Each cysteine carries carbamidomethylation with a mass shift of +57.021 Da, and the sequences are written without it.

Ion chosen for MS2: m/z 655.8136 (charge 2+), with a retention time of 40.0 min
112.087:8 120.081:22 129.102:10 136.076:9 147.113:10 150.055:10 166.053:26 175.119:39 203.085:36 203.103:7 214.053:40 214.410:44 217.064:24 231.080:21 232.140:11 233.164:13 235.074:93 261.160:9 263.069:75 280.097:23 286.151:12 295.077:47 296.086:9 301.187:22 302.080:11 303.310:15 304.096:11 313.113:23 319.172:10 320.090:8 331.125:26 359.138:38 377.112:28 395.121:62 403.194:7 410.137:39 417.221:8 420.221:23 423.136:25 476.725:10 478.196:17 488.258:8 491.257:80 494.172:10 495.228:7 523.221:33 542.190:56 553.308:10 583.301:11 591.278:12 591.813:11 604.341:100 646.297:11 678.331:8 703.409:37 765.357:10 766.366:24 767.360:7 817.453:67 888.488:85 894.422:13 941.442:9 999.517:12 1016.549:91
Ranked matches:
#1 M[Oxidation]M[Oxidation]QANVIATSGR: 0.99
Formula: C51H91N17O19S2
Precursor error: +0.6 ppm
Matched intensity: 42%
Measured neutral mass: 1309.613 Da
Peak identities: {"112.087": "imm(R-NH3)", "175.119": "y1", "231.080": "b2-CH4SO", "232.140": "y2", "295.077": "b2", "319.172": "y3", "359.138": "b3-CH4SO", "403.194": "y4-NH3", "420.221": "y4", "423.136": "b3", "491.257": "y5", "494.172": "b4", "604.341": "y6", "703.409": "y7", "817.453": "y8", "888.488": "y9", "999.517": "y10-NH3", "1016.549": "y10"}

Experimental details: The digest was prepared with trypsin. Analysis was carried out on Q Exactive HF.